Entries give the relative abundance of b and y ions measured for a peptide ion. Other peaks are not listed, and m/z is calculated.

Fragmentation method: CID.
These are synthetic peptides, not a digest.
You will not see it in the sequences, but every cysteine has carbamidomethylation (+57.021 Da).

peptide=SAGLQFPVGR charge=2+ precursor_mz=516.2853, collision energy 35
159.076 70 b2+
175.119 260 y1+
216.098 180 b3+
232.140 100 y2+
288.169 529 y5++
329.182 330 b4+
331.209 60 y3+
352.198 60 y6++
408.740 70 y7++
428.262 899 y4+
437.251 190 y8++
457.241 330 b5+
472.769 160 y9++
575.330 999 y5+
604.309 320 b6+
701.362 30 b7+
703.389 839 y6+
800.430 80 b8+
816.473 40 y7+
857.452 110 b9+
873.494 140 y8+

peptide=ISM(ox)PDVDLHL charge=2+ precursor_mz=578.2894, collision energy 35
201.123 20 b2+
269.161 30 y2+
348.159 110 b3+
382.245 120 y3+
404.714 110 y7++
445.212 10 b4+
478.231 490 y8++
497.272 120 y4+
512.742 110 b9++
521.747 230 y9++
560.238 330 b5+
596.340 50 y5+
659.307 100 b6+
711.367 20 y6+
774.334 60 b7+
808.420 999 y7+
955.455 50 y8+
1024.477 10 b9+
1042.487 40 y9+

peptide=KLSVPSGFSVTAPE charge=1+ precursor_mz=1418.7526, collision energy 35
612.372 30 b6+
816.461 80 b8+
903.493 30 b9+
991.473 170 y10+
1002.562 190 b10+
1090.542 20 y11+
1103.609 160 b11+
1174.647 999 b12+
1177.573 20 y12+
1271.699 40 b13+

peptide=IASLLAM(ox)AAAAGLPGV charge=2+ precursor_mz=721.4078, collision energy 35
272.160 579 y3+
385.245 40 y4+
442.266 40 y5+
498.329 30 b5+
513.303 120 y6+
569.366 30 b6+
584.340 100 y7+
655.377 60 y8+
787.438 30 b8+
858.475 70 b9+
873.450 40 y10+
929.512 150 b10+
944.487 60 y11+
1000.550 130 b11+
1057.571 110 y12+
1170.655 999 y13+

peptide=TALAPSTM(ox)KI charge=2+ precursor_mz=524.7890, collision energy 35
173.092 100 b2+
260.197 30 y2+
286.176 340 b3+
346.686 150 y6++
357.213 390 b4+
407.232 10 y3+
438.747 330 y8++
454.266 10 b5+
459.242 30 b9++
474.265 10 y9++
508.280 20 y4+
595.312 20 y5+
692.365 999 y6+
763.402 330 y7+
789.381 40 b8+
876.486 170 y8+
917.476 20 b9+